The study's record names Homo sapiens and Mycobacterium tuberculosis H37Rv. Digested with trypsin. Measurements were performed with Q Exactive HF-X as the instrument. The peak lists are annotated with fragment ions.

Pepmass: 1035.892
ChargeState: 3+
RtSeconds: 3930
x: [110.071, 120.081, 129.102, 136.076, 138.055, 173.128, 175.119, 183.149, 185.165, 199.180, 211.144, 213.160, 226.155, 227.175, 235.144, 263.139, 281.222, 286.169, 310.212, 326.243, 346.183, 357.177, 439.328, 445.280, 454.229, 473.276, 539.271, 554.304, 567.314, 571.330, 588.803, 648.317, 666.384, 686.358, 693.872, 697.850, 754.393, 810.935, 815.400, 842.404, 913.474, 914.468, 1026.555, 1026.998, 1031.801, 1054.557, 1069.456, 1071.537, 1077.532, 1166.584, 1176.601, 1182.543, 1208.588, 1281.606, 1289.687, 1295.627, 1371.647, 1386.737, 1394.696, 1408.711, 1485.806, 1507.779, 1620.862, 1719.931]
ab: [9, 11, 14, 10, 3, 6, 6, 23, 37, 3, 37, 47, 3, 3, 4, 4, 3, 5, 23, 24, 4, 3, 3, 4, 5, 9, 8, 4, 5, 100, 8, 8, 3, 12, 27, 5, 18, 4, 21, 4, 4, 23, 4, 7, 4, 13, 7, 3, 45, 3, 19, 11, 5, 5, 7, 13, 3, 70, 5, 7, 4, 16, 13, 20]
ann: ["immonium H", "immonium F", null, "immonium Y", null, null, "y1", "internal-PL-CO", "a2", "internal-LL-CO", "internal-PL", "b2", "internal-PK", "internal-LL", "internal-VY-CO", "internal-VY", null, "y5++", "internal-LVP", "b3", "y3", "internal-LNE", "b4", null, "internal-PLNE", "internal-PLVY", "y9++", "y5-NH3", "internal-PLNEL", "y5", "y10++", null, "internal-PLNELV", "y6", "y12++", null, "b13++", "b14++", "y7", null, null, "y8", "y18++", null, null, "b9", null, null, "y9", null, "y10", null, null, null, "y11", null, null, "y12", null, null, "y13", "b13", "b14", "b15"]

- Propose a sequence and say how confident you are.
  IVLLDESFHPLNELVPLVYVEDPKGNR (confidence 0.99)

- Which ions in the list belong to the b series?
  b2, b3, b4, b9, b13, b14 and b15.

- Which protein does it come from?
  Alpha-2-macroglobulin (A2M, Q7SIH1, Bos taurus), residues 148 to 174.

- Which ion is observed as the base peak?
  Identity of m/z 571.330: y5 - the last 5 residues (PKGNR), charge 1+.

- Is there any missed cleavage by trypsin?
  1: after K24.